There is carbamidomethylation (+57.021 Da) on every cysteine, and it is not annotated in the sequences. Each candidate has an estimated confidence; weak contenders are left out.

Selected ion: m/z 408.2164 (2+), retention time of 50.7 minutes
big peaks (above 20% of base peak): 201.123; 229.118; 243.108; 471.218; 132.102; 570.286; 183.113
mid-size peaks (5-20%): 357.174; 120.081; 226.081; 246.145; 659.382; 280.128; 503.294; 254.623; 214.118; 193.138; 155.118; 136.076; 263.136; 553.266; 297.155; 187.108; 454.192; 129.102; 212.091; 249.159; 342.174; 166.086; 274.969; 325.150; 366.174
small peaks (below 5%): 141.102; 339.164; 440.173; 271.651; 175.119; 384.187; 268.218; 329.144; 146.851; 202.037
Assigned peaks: 132.102 -> y1 +I; 246.145 -> y2 +N; 229.118 -> b2 +DL; 357.174 -> b3 +Q; 471.218 -> b4 +N; 570.286 -> b5 +V; 339.164 -> b3-H2O; 454.192 -> b4-NH3; 201.123 -> a2; 214.118 -> internal-NV; 243.108 -> internal-QN; 342.174 -> internal-QNV
Shortlist:
1) DLQNVNI (prob. 95%)
Modified residues: none
Precursor mass error: -0.3 ppm
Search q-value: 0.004
Protein match: Prohibitin 1 (PHB1, P35232)
Peptide ends: one end was not made by the enzyme
Residues the ladder does not order: D1-L2

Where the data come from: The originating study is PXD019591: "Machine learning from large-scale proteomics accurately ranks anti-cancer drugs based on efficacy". The sample material stems from Homo sapiens. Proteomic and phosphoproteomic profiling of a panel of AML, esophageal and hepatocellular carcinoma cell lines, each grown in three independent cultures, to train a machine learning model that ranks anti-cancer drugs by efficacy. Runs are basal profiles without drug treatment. Protein digestion was performed with trypsin. Spectra from Q Exactive Plus.